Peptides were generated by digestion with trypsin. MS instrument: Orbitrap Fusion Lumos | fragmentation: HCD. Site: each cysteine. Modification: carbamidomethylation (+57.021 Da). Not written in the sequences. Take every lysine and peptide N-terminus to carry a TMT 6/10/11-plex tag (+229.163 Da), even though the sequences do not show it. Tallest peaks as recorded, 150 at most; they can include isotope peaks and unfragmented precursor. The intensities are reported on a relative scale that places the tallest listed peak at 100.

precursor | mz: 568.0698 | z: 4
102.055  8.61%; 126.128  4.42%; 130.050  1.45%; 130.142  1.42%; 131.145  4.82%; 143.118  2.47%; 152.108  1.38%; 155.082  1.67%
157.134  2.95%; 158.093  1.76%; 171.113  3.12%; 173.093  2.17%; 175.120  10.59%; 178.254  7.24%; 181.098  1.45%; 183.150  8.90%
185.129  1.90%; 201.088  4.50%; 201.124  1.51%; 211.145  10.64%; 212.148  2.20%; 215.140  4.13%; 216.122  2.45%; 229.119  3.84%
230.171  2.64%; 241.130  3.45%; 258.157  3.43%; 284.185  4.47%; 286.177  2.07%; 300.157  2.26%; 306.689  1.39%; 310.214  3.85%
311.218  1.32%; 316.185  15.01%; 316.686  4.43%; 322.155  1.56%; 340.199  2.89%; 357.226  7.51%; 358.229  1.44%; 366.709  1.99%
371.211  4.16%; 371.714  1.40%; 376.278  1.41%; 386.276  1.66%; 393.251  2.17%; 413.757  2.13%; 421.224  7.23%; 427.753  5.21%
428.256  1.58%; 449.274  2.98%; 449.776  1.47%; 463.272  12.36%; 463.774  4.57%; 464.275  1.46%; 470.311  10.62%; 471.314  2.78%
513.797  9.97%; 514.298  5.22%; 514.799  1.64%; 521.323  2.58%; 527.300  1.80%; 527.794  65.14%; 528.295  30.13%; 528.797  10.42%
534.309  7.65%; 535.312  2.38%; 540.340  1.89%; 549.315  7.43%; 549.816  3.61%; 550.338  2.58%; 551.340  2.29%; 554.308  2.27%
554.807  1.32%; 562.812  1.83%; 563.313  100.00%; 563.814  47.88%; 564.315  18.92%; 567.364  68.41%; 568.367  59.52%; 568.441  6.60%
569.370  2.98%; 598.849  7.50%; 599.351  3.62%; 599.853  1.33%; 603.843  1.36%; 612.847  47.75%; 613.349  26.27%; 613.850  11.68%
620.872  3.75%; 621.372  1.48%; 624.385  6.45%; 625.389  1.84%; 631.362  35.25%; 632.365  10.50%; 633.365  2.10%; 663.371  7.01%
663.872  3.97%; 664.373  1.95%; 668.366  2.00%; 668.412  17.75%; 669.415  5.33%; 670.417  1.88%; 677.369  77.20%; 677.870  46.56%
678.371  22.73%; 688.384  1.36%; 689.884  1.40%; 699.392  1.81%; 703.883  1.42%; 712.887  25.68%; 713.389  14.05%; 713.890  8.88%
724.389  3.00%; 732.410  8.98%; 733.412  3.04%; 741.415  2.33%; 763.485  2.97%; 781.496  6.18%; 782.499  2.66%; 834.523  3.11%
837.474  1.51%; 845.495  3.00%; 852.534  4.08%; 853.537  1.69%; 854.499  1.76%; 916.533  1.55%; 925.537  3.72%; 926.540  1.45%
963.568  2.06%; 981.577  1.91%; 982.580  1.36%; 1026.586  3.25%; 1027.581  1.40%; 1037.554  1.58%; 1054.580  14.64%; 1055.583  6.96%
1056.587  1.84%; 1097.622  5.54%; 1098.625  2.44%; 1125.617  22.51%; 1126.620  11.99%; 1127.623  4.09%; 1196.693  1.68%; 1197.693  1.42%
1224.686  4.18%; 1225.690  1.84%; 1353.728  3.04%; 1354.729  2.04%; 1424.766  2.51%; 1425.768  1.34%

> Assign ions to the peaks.
y1 +R 175.120, y2 +M(ox) 322.155, y3 +V 421.224, y4 +L 534.309, y5 +P 631.362, y5^2 316.185, y6 +T 732.410, y6^2 366.709, y7 +L 845.495, y8 +A 916.533, b1 +R 386.276, b3^2 +PE 306.689, b4 +E 741.415, b4^2 371.211, b5 +L 854.499, b5^2 427.753, b6 +A 925.537, b6^2 463.272, b7 +E 1054.580, b7^2 527.794, b8 +A 1125.617, b8^2 563.313, b9 +V 1224.686, b9^2 612.847, b10 +E 1353.728, b10^2 677.369, b11 +A 1424.766, b11^2 712.887, y1-NH3 158.093, y2-CH4SO 258.157, y3-CH4SO 357.226, y4-CH4SO 470.311, y5-CH4SO 567.364, y5-CH4SO^2 284.185, y6-CH4SO 668.412, y7-CH4SO 781.496, y8-CH4SO 852.534, y9-CH4SO 981.577, b4-NH3 724.389, b5-NH3 837.474, b7-NH3 1037.554, b8-H2O^2 554.308, b9-H2O^2 603.843, b10-H2O^2 668.366, b11-H2O^2 703.883, a7 1026.586, a8 1097.622, a9 1196.693, int(AV-CO) 143.118, int(LA-CO) 157.134, int(AV) 171.113, int(AE-CO) 173.093, int(PL-CO) 183.150, int(LA) 185.129, int(AE) 201.088, int(VE-CO) 201.124, int(PL) 211.145, int(LT) 215.140, int(VE) 229.119, int(ALT) 286.177, int(EAV) 300.157, int(PLV) 310.214, immonium E 102.055, intact tag 230.171, reporter 126.128, reporter 130.142, reporter 131.145, int(PL) M+1 212.148, int(PLV) M+1 311.218, y5^2 M+1 316.686, y3-CH4SO M+1 358.229, b4^2 M+1 371.714, b5^2 M+1 428.256, b6^2 M+1 463.774, b6^2 M+2 464.275, y4-CH4SO M+1 471.314, b7^2 M+1 528.295, b7^2 M+2 528.797, y4 M+1 535.312, b8-H2O^2 M+1 554.807, b8^2 M+1 563.814, b8^2 M+2 564.315, b9^2 M+1 613.349, b9^2 M+2 613.850, y5 M+1 632.365, y5 M+2 633.365, y6-CH4SO M+1 669.415, y6-CH4SO M+2 670.417, b10^2 M+1 677.870, b10^2 M+2 678.371, b11^2 M+1 713.389, b11^2 M+2 713.890, y6 M+1 733.412, y7-CH4SO M+1 782.499, y8-CH4SO M+1 853.537, b6 M+1 926.540, y9-CH4SO M+1 982.580, a7 M+1 1027.581, b7 M+1 1055.583, b7 M+2 1056.587, a8 M+1 1098.625, b8 M+1 1126.620, b8 M+2 1127.623, a9 M+1 1197.693, b9 M+1 1225.690, b10 M+1 1354.729, b11 M+1 1425.768

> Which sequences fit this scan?
RPEELAEAVEALTPLVM(ox)R
Est. probability: 99%